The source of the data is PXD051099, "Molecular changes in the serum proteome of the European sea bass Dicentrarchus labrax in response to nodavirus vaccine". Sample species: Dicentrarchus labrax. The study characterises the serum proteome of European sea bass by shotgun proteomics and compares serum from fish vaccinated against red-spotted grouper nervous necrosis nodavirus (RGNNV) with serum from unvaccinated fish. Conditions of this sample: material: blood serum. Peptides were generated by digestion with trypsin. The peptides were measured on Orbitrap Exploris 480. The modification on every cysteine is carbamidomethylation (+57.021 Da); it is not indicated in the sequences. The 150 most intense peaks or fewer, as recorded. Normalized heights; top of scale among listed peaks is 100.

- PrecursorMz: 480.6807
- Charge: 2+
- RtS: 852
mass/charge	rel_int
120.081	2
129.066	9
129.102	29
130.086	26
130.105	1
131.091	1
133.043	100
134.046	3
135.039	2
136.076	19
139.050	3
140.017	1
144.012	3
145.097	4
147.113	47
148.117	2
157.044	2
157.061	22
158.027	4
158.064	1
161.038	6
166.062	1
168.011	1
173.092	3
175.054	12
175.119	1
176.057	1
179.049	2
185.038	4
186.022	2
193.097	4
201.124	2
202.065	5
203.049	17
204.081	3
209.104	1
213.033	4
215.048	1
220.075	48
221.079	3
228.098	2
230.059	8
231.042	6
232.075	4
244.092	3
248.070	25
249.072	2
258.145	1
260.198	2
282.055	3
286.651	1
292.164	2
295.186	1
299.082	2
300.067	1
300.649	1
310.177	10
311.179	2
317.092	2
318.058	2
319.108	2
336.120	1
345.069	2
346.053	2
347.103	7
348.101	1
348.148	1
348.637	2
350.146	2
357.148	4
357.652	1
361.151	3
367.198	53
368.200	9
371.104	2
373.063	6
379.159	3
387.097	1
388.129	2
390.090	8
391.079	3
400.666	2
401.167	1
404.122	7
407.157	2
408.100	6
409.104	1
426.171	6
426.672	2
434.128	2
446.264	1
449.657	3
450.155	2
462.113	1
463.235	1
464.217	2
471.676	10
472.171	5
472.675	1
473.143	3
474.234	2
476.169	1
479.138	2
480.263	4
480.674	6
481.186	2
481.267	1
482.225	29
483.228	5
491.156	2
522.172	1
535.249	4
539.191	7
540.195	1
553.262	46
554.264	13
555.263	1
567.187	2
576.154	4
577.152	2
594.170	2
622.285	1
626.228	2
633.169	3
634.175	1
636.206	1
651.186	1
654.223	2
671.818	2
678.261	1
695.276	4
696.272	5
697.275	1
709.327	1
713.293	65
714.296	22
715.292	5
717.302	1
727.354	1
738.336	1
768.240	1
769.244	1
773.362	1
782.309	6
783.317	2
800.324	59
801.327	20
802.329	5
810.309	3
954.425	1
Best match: CSCADGYK
Certainty: 0.99
Molecular formula: C37H57N11O15S2 | Theoretical neutral mass: 959.3477 Da | Error: -0.9 ppm | Neutral mass: 959.347 Da | Residues whose order the peaks leave open: A4-D5
Fragment assignments:
m/z 147.113: y1
m/z 310.177: y2
m/z 367.198: y3
m/z 553.262: y5
m/z 713.293: y6
m/z 357.148: y6++
m/z 800.324: y7
m/z 400.666: y7++
m/z 248.070: b2
m/z 408.100: b3
m/z 594.170: b5
m/z 651.186: b6
m/z 129.102: y1-H2O
m/z 130.086: y1-NH3
m/z 292.164: y2-H2O
m/z 464.217: y4-H2O
m/z 535.249: y5-H2O
m/z 695.276: y6-H2O
m/z 696.272: y6-NH3
m/z 348.148: y6-H2O++
m/z 348.637: y6-NH3++
m/z 782.309: y7-H2O
m/z 230.059: b2-H2O
m/z 390.090: b3-H2O
m/z 576.154: b5-H2O
m/z 133.043: a1
m/z 220.075: a2
m/z 471.676: p-H2O++
m/z 472.171: p-NH3++
m/z 204.081: int CA-CO
m/z 232.075: int CA
m/z 244.092: int ADG
m/z 319.108: int SCA
m/z 336.120: int DGY
m/z 347.103: int CAD
m/z 404.122: int CADG
m/z 407.157: int ADGY
m/z 136.076: Imm-Y
m/z 130.105: y1-H2O iso1
m/z 131.091: y1-NH3 iso1
m/z 134.046: a1 iso1
m/z 148.117: y1 iso1
m/z 221.079: a2 iso1
m/z 249.072: b2 iso1
m/z 311.179: y2 iso1
m/z 357.652: y6++ iso1
m/z 368.200: y3 iso1
m/z 401.167: y7++ iso1
m/z 409.104: b3 iso1
m/z 472.675: p-NH3++ iso1
m/z 554.264: y5 iso1
m/z 555.263: y5 iso2
m/z 577.152: b5-H2O iso1
m/z 697.275: y6-NH3 iso1
m/z 714.296: y6 iso1
m/z 783.317: y7-H2O iso1
m/z 801.327: y7 iso1
m/z 802.329: y7 iso2